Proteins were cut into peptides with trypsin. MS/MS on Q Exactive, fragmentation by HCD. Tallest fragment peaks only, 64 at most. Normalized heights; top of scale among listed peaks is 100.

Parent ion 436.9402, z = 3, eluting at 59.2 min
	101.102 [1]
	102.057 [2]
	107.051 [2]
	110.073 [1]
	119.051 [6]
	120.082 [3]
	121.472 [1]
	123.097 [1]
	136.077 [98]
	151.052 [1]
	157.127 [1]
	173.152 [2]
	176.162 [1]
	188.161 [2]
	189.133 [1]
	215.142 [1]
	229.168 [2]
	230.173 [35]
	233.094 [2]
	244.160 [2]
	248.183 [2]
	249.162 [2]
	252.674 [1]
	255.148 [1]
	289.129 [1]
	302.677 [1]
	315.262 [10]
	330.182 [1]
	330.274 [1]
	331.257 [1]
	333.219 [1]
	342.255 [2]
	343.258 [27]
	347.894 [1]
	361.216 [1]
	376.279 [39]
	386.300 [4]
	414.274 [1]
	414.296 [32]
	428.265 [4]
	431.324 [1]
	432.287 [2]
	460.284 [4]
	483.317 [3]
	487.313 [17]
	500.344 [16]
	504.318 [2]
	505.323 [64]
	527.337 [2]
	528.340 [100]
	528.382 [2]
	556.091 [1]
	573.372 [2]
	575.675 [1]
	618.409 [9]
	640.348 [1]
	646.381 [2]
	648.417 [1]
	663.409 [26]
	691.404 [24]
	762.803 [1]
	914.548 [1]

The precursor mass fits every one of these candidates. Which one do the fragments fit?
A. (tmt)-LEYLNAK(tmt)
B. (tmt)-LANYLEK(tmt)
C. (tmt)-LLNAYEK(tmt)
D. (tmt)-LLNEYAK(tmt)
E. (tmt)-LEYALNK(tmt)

(tmt)-LANYLEK(tmt), candidate B. The number of matched b and y ions is 2 for A, 7 for B, 3 for C, 2 for D and 2 for E.

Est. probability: 99%
Peak identities: 376.279 = y1, 505.323 = y2, 618.409 = y3, 343.258 = b1, 414.296 = b2, 528.340 = b3, 691.404 = b4, 487.313 = y2-H2O, 244.160 = y2-H2O²⁺, 315.262 = a1, 386.300 = a2, 500.344 = a3, 663.409 = a4, 102.057 = Imm-E, 136.077 = Imm-Y, 230.173 = tag ion